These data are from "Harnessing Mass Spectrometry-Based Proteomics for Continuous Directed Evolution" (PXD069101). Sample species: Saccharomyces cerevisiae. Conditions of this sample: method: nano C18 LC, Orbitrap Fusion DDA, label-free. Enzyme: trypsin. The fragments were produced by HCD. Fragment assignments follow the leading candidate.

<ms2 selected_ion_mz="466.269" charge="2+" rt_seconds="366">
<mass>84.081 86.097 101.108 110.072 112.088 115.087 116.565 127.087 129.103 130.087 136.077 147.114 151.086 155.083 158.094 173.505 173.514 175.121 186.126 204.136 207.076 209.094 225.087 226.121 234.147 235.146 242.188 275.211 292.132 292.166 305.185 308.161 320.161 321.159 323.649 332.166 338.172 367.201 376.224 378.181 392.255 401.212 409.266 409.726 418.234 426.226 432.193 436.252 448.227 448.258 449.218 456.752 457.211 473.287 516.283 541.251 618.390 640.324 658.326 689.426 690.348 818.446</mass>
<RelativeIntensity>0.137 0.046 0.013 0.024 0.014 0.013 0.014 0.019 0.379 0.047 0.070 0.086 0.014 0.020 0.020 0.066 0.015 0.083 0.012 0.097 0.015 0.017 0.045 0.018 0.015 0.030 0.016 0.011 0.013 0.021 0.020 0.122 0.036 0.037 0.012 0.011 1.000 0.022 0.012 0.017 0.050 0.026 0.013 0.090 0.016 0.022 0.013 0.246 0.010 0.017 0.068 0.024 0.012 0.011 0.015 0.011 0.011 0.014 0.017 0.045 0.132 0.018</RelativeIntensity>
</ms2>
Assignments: 129.103 [y(1)-18]; 84.081 [immonium K-17]; 690.348 [y(8)]; 308.161 [y(7)-18^2+]; 409.726 [y(9)^2+]; 147.114 [y(1)]; 130.087 [y(1)-17]; 86.097 [immonium L/I]; 401.212 [y(9)-17^2+]; 305.185 [y(3)]; 818.446 [y(9)]; 242.188 [b(2)]; 234.147 [y(2)]; 101.108 [immonium K]; 376.224 [y(4)]
Plausible peptides:
1. IKGGAEAASK: very high, 99%
Elemental formula: C39H70N12O14
Theoretical neutral mass: 930.5134 Da
Matched intensity: 33%
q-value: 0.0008
Protein match: Cystathionine gamma-lyase (CYS3, P31373)
Organism: Saccharomyces cerevisiae
Observed mass: 930.523 Da
Order taken from the database: G3-E6